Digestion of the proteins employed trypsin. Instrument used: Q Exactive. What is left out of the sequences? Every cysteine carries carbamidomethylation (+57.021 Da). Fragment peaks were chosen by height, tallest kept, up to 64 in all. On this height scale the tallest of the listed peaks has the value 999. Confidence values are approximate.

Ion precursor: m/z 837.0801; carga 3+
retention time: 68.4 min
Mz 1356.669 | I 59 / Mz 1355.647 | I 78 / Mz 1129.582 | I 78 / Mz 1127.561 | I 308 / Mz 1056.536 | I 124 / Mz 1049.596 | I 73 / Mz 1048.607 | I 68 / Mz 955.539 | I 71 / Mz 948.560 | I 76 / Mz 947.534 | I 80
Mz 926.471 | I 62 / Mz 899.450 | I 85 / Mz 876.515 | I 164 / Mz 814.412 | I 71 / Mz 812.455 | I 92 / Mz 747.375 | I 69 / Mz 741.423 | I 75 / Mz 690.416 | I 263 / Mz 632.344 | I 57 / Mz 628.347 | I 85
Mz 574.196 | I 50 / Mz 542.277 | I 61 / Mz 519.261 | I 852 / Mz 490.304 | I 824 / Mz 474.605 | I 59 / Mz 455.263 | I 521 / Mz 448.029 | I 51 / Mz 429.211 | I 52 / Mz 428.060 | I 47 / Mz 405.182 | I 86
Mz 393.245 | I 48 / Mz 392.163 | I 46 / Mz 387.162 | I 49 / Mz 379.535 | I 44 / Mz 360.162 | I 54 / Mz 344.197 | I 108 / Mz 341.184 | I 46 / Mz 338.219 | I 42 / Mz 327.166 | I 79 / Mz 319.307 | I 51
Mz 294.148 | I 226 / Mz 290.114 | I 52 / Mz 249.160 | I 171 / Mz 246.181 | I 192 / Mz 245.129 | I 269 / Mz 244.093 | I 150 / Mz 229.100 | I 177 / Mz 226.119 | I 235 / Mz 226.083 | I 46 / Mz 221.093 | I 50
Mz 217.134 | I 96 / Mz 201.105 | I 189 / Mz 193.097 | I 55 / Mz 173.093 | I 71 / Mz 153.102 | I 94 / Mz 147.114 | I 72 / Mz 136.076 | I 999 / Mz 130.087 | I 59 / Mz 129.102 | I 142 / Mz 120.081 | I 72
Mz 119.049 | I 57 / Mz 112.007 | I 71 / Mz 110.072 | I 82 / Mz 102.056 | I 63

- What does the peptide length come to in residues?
  It has 21 residues.

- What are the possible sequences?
  KAWEILAEDAPMYIMDIPQM[Oxidation]K, 99%

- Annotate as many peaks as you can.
  102.056: imm E | 129.102: y1-H2O | 130.087: y1-NH3 | 136.076: imm Y | 147.114: y1 | 294.148: y2 | 360.162: internal IMD | 392.163: internal PMY | 405.182: y3-NH3 | 429.211: internal WEI | 455.263: y4-CH4SO | 519.261: y4 | 628.347: b5 | 632.344: y5 | 741.423: b6 | 747.375: y6 | 812.455: b7 | 814.412: y7-CH4SO | 1056.536: b9 | 1127.561: b10 | 1355.647: b12
Further peaks fit a co-eluting peptide: YGSALISHGFLNEATASVSLPFVK (3+, m/z 836.78): 221.093: b2 | 246.181: y2 | 490.304: y4 | 690.416: y6 | 876.515: y8 | 1048.607: y10